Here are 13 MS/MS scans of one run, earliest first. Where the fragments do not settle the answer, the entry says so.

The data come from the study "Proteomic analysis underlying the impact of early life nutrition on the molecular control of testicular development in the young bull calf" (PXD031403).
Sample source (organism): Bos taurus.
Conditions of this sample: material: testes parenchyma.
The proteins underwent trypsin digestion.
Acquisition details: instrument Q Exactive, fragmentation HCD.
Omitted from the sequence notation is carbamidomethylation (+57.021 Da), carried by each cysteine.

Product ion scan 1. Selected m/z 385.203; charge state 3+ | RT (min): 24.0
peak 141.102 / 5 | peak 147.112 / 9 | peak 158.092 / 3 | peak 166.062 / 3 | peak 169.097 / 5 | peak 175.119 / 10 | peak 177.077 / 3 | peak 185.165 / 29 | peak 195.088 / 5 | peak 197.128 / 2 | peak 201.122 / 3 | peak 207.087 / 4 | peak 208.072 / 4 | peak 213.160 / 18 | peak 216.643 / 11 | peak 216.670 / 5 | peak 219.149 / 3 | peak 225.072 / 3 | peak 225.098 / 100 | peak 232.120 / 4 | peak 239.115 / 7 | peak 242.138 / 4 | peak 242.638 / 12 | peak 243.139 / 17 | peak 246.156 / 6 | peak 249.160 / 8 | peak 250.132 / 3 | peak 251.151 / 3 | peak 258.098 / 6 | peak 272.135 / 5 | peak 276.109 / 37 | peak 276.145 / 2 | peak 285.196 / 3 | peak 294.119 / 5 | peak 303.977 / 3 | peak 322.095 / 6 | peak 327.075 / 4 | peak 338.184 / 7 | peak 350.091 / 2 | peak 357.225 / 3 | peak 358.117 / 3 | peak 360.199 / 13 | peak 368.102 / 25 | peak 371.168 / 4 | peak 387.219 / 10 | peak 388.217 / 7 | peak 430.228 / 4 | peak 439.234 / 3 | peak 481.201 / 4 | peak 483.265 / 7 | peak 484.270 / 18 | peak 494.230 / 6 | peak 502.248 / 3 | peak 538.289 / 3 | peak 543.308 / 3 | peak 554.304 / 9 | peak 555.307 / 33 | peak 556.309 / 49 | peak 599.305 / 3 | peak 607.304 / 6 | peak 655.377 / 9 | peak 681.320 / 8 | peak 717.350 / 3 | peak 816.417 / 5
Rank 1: VTHVEDLNAR - 90%
Formula: C48H80N16O17
Species: Bos taurus
Order taken from the database: V1-T2, E5-D6
Explained peaks:
m/z 158.092: y1-NH3+
m/z 175.119: y1+
m/z 201.122: b2+
m/z 246.156: y2+
m/z 338.184: b3+
m/z 360.199: y3+
m/z 681.320: b6+
m/z 717.350: y6+
m/z 816.417: y7+

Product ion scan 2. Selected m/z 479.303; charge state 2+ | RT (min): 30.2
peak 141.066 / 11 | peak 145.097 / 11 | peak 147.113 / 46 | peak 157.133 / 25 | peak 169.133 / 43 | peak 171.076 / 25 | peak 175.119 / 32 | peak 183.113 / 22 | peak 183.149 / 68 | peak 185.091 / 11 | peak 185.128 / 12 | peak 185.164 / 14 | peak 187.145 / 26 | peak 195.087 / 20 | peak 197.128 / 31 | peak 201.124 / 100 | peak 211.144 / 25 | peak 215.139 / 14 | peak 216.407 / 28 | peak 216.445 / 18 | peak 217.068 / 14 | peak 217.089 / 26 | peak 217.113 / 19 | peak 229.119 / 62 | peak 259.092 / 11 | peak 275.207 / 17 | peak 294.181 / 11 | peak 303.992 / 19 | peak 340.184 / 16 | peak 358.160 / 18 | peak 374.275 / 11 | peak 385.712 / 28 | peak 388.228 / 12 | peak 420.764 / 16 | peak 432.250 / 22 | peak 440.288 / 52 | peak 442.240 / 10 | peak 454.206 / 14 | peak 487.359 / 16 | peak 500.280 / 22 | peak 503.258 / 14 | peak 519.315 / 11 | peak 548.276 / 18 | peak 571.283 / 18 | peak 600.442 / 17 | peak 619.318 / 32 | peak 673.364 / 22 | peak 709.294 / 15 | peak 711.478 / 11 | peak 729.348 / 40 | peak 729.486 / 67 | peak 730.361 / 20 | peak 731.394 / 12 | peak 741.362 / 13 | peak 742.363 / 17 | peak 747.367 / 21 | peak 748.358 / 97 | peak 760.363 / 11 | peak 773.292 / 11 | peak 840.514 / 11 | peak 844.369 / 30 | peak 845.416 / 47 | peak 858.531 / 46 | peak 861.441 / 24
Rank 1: VEEILVKK - 99%
Formula: C44H80N10O13
Species: Bos taurus
Order taken from the database: none
Explained peaks:
m/z 147.113: y1+
m/z 201.124: a2+
m/z 229.119: b2+
m/z 275.207: y2+
m/z 358.160: b3+
m/z 374.275: y3+
m/z 420.764: y7-H2O++
m/z 487.359: y4+
m/z 600.442: y5+
m/z 711.478: y6-H2O+
m/z 729.486: y6+
m/z 840.514: y7-H2O+
m/z 858.531: y7+

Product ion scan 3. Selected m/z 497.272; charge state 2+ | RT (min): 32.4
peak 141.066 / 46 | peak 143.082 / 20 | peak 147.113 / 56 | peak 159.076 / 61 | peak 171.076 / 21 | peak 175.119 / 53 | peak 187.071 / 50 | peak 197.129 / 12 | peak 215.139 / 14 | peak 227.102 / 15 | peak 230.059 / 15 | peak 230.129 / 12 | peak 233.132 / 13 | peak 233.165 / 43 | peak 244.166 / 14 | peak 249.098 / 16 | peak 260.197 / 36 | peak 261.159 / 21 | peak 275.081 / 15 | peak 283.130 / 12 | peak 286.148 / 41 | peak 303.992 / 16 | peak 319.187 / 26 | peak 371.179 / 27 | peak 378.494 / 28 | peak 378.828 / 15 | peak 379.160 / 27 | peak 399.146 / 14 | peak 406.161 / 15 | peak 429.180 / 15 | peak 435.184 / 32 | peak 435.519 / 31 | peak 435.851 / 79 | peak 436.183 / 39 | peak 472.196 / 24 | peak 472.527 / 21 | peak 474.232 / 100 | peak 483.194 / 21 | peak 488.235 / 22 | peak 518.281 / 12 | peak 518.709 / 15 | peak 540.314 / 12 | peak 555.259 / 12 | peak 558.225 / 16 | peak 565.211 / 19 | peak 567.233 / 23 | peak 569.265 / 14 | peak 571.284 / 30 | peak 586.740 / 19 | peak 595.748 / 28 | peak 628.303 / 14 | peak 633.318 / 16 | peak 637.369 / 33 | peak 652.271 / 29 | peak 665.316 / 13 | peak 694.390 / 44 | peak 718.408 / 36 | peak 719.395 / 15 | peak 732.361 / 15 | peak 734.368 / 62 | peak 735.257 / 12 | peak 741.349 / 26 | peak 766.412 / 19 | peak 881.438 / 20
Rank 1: GELGPPQAPK - 99%
Formula: C44H72N12O14
Species: Bos taurus
Order taken from the database: G1-E2, P6-A8
Explained peaks:
m/z 147.113: y1+
m/z 159.076: a2+
m/z 187.071: b2+
m/z 244.166: y2+
m/z 319.187: y6++
m/z 540.314: y5+
m/z 637.369: y6+
m/z 694.390: y7+
m/z 732.361: b8-H2O+

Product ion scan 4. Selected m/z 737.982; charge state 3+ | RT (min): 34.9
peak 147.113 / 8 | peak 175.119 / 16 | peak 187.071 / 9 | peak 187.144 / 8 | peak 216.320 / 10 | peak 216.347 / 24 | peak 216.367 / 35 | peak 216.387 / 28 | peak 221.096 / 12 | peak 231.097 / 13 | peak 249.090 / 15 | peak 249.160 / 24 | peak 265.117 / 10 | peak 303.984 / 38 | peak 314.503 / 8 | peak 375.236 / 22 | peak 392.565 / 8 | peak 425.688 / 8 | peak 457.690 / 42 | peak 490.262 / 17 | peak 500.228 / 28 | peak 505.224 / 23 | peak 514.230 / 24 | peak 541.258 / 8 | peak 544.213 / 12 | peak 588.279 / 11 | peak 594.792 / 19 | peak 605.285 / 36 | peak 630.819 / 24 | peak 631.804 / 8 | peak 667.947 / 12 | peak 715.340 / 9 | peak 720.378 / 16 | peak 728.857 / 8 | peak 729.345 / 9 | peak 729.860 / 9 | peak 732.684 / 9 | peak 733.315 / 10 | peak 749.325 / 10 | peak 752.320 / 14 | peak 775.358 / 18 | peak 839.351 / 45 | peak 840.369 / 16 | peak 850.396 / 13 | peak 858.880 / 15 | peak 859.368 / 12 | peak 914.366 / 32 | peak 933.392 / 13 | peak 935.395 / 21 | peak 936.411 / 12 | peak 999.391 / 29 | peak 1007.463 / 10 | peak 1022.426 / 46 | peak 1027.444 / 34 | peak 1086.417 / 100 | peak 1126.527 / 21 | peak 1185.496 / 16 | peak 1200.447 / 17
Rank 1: M[Oxidation]TVDEHGQLVSCSM[Oxidation]DDTVR - 99%
Formula: C86H142N26O36S3
Species: Bos taurus
Order taken from the database: M1-T2, V3-Q8, T17-V18
Explained peaks:
m/z 175.119: y1+
m/z 221.096: a2+
m/z 249.090: b2+
m/z 375.236: y3+
m/z 457.690: b8++
m/z 490.262: y4+
m/z 505.224: b9-H2O++
m/z 514.230: b9++
m/z 605.285: y5+
m/z 733.315: y13-H2O++
m/z 752.320: y6+
m/z 775.358: y7-CH4SO+
m/z 839.351: y7+
m/z 914.366: b8+
m/z 999.391: y8+
m/z 1022.426: y9-CH4SO+
m/z 1027.444: b9+
m/z 1086.417: y9+
m/z 1126.527: b10+
m/z 1185.496: y10+

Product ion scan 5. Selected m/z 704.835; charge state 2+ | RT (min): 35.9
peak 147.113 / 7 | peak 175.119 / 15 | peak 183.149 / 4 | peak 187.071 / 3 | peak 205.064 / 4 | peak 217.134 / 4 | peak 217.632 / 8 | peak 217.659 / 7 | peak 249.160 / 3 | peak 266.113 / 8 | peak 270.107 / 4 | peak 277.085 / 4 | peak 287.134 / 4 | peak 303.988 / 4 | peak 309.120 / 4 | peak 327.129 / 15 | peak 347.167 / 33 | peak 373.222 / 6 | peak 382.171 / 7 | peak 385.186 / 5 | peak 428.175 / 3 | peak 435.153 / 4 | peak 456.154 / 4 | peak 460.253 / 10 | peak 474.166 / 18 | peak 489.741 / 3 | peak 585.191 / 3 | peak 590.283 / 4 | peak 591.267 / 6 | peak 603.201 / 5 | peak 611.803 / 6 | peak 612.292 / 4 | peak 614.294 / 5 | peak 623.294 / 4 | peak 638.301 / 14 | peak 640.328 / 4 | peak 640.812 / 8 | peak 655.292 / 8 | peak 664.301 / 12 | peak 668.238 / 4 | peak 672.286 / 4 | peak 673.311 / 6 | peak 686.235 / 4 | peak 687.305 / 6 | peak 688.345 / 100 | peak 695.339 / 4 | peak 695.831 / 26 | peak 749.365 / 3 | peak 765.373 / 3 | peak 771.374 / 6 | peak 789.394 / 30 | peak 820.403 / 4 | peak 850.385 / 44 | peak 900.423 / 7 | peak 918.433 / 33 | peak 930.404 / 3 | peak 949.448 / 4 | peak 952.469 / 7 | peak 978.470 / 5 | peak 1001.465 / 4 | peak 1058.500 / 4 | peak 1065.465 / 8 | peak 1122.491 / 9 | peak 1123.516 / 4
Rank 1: EGPFKPDHYRY - 98%
Formula: C66H89N17O18
Species: Bos taurus
Order taken from the database: E1-G2, P3-F4, P6-D7, H8-R10
Explained peaks:
m/z 187.071: b2+
m/z 266.113: b3-H2O+
m/z 373.222: internal PFK
m/z 489.741: y7++
m/z 611.803: y9++
m/z 614.294: b10++
m/z 638.301: y4+
m/z 695.831: precursor-H2O++
m/z 771.374: b7+
m/z 850.385: y6+
m/z 978.470: y7+
Further peaks fit a co-eluting peptide: EGTGM[Oxidation]ETPMIGDR [z=2] - y1+ 175.119, y3+ 347.167, y4+ 460.253, y6+ 688.345, y7+ 789.394, y8+ 918.433, y9+ 1065.465, y10+ 1122.491

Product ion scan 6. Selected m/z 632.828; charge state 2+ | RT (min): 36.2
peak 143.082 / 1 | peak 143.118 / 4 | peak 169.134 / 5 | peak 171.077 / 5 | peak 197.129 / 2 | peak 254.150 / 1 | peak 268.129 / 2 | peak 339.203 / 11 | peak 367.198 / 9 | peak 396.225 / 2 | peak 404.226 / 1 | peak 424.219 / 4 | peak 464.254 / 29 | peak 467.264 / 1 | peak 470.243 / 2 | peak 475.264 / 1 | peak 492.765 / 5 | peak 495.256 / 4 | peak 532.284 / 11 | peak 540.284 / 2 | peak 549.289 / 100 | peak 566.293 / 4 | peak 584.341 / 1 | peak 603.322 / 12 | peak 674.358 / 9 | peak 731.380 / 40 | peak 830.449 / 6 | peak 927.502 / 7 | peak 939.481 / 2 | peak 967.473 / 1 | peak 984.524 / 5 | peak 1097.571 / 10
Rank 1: EPVPEEPGSPVK - 60%; something unlisted - 40%
Explained peaks:
m/z 470.243: y9++
m/z 584.341: y6+
m/z 939.481: y9+

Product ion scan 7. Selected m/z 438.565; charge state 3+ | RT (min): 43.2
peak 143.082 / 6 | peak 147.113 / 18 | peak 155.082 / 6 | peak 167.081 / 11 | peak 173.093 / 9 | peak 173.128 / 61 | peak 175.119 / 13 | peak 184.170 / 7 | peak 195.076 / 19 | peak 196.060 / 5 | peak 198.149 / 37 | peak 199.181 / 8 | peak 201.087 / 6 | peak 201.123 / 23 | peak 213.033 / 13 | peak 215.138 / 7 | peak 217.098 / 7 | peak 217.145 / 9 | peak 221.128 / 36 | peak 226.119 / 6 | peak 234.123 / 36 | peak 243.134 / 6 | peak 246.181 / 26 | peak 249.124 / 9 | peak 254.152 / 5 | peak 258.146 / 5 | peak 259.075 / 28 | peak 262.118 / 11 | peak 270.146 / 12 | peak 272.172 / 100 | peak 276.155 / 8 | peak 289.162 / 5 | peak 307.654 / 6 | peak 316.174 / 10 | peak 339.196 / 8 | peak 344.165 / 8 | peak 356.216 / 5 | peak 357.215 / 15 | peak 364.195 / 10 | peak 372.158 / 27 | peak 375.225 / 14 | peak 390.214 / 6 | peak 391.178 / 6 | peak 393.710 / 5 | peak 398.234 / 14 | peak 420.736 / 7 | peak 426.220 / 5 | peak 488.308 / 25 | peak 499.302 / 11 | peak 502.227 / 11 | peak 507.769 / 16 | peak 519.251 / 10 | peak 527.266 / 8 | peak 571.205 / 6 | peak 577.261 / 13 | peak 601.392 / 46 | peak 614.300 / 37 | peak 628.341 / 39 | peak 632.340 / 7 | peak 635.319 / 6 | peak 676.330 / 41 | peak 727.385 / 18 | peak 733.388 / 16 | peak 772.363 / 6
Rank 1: EAVSSLLSTHNR - 90%
Formula: C54H92N18O20
Species: Bos taurus
Order taken from the database: E1-A2
Explained peaks:
m/z 173.093: a2+
m/z 175.119: y1+
m/z 201.087: b2+
m/z 289.162: y2+
m/z 307.654: y5++
m/z 364.195: y6++
m/z 420.736: y7++
m/z 426.220: y3+
m/z 507.769: y9++
m/z 527.266: y4+
m/z 614.300: y5+
m/z 727.385: y6+

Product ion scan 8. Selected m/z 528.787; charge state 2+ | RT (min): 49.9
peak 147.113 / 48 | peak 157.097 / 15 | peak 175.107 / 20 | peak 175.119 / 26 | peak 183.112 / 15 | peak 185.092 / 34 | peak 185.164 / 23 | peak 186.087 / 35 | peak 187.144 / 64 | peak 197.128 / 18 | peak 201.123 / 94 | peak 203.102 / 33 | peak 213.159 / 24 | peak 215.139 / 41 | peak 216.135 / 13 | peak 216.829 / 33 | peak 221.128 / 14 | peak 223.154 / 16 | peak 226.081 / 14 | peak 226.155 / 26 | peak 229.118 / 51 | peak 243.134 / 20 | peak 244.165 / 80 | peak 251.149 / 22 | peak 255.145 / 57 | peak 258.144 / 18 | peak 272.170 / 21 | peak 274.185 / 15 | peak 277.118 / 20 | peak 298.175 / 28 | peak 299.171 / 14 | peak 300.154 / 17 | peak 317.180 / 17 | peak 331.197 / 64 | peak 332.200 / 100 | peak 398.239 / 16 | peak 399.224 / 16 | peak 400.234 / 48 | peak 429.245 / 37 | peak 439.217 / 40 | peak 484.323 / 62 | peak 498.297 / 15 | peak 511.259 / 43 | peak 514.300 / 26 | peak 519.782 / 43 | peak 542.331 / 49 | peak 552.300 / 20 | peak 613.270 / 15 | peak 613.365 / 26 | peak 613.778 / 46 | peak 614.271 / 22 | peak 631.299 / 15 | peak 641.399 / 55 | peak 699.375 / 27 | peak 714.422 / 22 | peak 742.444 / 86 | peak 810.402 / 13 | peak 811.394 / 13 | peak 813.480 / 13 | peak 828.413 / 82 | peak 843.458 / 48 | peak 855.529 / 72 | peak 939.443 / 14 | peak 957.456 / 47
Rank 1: QDSLEPVLR - 90%
Formula: C45H77N13O16
Species: Bos taurus
Order taken from the database: Q1-D2, S3-L4, P6-L8
Explained peaks:
m/z 175.119: y1+
m/z 226.081: b2-H2O+
m/z 398.239: y7-H2O++
m/z 484.323: y4+
m/z 519.782: precursor-H2O++
m/z 613.365: y5+
m/z 813.480: y7+

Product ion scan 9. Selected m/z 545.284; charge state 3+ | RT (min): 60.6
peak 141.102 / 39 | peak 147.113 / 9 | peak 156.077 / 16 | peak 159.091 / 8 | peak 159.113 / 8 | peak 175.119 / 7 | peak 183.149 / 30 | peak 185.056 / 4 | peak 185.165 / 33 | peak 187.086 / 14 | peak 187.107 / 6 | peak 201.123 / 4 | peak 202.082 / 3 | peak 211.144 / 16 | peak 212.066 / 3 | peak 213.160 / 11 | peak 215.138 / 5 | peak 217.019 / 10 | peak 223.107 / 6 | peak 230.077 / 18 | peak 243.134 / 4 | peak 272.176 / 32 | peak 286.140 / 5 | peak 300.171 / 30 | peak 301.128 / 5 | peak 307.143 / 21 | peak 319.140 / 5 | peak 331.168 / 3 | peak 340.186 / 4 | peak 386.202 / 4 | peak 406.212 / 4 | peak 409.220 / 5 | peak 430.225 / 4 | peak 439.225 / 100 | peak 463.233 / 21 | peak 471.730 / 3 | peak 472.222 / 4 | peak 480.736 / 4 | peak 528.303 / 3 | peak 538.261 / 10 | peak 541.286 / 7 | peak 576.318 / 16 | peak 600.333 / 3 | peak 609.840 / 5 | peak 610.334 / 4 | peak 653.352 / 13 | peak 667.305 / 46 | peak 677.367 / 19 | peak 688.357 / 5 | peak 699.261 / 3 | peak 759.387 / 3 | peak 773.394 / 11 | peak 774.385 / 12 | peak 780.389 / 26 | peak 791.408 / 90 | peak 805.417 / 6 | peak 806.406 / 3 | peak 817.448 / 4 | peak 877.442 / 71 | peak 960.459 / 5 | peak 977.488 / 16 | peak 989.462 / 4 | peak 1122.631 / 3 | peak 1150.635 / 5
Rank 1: DNVSYTGRPLVLYH - 90%
Formula: C74H112N20O22
Species: Bos taurus
Order taken from the database: D1-N2, T6-L12
Explained peaks:
m/z 156.077: y1+
m/z 202.082: a2+
m/z 212.066: b2-H2O+
m/z 230.077: b2+
m/z 301.128: y2-H2O+
m/z 319.140: y2+
m/z 528.303: y9++
m/z 609.840: y10++
m/z 653.352: y11++
Further peaks fit a co-eluting peptide: LWNTLGVCK [z=2] - y1+ 147.113, b2+ 300.171, y2+ 307.143, y3+ 406.212, y4+ 463.233, y5+ 576.318, y6+ 677.367, y7+ 791.408, y8+ 977.488

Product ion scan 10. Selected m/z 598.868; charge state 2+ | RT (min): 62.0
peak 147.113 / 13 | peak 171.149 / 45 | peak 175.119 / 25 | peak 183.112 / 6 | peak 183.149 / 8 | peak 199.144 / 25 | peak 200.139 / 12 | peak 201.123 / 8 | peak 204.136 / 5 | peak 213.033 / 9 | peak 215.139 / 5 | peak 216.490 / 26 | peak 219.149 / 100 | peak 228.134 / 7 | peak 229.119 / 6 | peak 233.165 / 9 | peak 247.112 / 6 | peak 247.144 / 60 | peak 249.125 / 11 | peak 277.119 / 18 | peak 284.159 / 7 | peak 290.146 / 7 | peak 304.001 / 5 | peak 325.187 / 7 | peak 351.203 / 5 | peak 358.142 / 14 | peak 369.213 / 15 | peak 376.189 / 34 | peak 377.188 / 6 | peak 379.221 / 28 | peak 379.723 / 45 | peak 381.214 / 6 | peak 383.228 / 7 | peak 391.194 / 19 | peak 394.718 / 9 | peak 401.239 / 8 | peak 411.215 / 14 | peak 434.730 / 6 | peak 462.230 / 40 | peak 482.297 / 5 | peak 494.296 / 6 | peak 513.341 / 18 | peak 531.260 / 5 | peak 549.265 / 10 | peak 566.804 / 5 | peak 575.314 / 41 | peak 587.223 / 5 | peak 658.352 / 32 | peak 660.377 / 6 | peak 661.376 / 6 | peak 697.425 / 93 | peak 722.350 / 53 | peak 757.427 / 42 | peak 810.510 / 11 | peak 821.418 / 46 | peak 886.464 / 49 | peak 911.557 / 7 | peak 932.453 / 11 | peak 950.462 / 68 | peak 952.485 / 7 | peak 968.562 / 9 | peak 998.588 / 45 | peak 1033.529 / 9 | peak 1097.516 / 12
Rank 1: VVSTLPSPVLGK - 99%
Formula: C55H97N13O16
Species: Bos taurus
Order taken from the database: P6-S7, P8-L10
Explained peaks:
m/z 147.113: y1+
m/z 171.149: a2+
m/z 199.144: b2+
m/z 204.136: y2+
m/z 284.159: internal SPV
m/z 369.213: b4-H2O+
m/z 381.214: internal PSPV
m/z 401.239: internal VSTL
m/z 482.297: b5-H2O+
m/z 494.296: internal PSPVL
m/z 513.341: y5+
m/z 697.425: y7+
m/z 810.510: y8+
m/z 911.557: y9+
m/z 998.588: y10+
Further peaks fit a co-eluting peptide: VFEVM[Oxidation]LATDR [z=2] - y1+ 175.119, b2+ 247.144, y2+ 290.146, b3+ 376.189, y3+ 391.194, y4+ 462.230, y5+ 575.314, y6+ 722.350, y7+ 821.418, y8+ 950.462

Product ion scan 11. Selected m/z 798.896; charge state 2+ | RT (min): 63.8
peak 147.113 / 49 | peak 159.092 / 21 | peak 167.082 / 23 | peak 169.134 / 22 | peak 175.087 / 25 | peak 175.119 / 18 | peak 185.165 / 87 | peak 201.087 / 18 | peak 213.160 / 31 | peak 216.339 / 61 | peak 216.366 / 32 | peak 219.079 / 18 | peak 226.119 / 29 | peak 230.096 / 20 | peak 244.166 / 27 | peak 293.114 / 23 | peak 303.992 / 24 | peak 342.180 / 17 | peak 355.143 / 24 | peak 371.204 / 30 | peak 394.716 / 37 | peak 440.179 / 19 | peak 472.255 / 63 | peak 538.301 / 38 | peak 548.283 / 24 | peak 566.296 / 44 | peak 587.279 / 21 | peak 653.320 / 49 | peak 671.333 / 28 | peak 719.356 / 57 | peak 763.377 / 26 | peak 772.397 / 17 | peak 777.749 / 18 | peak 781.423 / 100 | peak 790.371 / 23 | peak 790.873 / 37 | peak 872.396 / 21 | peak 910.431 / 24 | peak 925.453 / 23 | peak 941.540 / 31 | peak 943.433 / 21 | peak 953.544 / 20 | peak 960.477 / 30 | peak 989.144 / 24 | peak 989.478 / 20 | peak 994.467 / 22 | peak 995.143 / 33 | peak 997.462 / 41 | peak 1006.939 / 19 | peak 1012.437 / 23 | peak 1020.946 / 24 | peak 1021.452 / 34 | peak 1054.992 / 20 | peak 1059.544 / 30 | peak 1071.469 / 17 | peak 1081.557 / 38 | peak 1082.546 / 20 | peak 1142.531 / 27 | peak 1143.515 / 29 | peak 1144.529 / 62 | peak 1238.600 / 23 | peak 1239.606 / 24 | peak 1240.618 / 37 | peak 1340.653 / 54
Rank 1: AAQALAQAFYDGSAGR - 90%
Formula: C69H105N21O23
Species: Bos taurus
Order taken from the database: A2-A4, A6-Q7, F9-G15
Explained peaks:
m/z 175.119: y1+
m/z 342.180: b4+
m/z 763.377: y15++
m/z 872.396: y8+
m/z 943.433: y9+
m/z 1142.531: y11+
m/z 1238.600: y12-NH3+
m/z 1239.606: y12-NH3+ iso1
m/z 1240.618: y12-NH3+ iso2
Further peaks fit a co-eluting peptide: CPPVFSFGNSEQTK [z=2] - y1+ 147.113, b3+ 355.143, y8+ 910.431, y9+ 997.462, y10+ 1144.529, y12+ 1340.653

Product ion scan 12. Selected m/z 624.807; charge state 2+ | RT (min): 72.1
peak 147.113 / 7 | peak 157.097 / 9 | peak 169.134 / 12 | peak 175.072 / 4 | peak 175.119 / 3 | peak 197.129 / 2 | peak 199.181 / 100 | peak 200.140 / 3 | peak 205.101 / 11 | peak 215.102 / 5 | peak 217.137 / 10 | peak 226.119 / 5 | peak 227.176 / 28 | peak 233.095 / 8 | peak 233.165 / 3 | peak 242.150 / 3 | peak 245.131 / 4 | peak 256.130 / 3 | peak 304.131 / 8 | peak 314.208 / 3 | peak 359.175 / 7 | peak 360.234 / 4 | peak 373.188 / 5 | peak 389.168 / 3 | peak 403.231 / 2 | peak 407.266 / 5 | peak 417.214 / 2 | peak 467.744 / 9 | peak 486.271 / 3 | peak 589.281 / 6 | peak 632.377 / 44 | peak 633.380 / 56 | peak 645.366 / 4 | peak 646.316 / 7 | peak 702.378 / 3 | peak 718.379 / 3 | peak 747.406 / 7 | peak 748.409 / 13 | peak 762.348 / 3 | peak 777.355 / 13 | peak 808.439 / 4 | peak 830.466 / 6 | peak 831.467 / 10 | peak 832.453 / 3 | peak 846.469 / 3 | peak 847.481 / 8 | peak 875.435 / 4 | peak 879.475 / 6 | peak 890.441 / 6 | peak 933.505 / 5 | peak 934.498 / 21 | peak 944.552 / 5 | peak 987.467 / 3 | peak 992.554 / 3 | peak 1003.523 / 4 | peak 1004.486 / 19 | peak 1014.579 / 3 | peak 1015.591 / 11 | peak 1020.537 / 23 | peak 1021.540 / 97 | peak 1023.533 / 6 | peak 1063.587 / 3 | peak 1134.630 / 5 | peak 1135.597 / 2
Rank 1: LMNLMQDVER - 90%
Formula: C51H89N15O17S2
Species: Bos taurus
Order taken from the database: L1-M2, Q6-D7, V8-E9
Explained peaks:
m/z 175.119: y1+
m/z 217.137: a2+
m/z 245.131: b2+
m/z 359.175: b3+
m/z 403.231: y3+
m/z 646.316: y5+
m/z 777.355: y6+
m/z 890.441: y7+
m/z 1004.486: y8+
Further peaks fit a co-eluting peptide: LISSVDPQFLK [z=2] - y1+ 147.113, b2+ 227.176, b3+ 314.208, y3+ 407.266, y5+ 632.377, y6+ 747.406, y7+ 846.469, y8+ 933.505, y9+ 1020.537

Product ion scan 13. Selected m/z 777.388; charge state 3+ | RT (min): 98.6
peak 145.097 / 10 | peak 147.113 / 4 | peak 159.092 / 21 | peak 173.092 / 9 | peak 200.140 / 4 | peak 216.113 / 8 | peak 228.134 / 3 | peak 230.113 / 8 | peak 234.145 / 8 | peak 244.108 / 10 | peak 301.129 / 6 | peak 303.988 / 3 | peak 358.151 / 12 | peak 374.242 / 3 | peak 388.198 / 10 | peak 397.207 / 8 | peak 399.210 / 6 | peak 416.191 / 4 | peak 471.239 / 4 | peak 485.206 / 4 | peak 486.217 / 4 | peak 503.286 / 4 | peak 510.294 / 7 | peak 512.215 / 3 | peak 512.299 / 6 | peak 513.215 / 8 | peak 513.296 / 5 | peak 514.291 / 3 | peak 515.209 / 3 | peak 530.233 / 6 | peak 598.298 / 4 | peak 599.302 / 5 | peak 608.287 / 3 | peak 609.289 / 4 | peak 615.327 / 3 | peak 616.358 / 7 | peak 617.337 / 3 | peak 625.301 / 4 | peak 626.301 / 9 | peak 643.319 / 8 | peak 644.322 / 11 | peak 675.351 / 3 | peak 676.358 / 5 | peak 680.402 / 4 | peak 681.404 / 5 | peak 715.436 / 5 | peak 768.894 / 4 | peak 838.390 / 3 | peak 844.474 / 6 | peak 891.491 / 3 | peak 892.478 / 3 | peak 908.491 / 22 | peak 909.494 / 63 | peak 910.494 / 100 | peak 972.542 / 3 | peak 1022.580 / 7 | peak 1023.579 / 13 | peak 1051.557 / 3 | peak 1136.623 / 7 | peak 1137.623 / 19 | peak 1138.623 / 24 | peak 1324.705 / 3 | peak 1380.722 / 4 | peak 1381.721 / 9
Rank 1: NKWDLNIDEETQEVLENLK - 90%
Formula: C101H160N26O37
Species: Bos taurus
Order taken from the database: N1-T11, N17-L18
Explained peaks:
m/z 147.113: y1+
m/z 159.092: Imm-W
m/z 374.242: y3+
m/z 503.286: y4+
m/z 616.358: y5+
m/z 715.436: y6+
m/z 844.474: y7+
m/z 972.542: y8+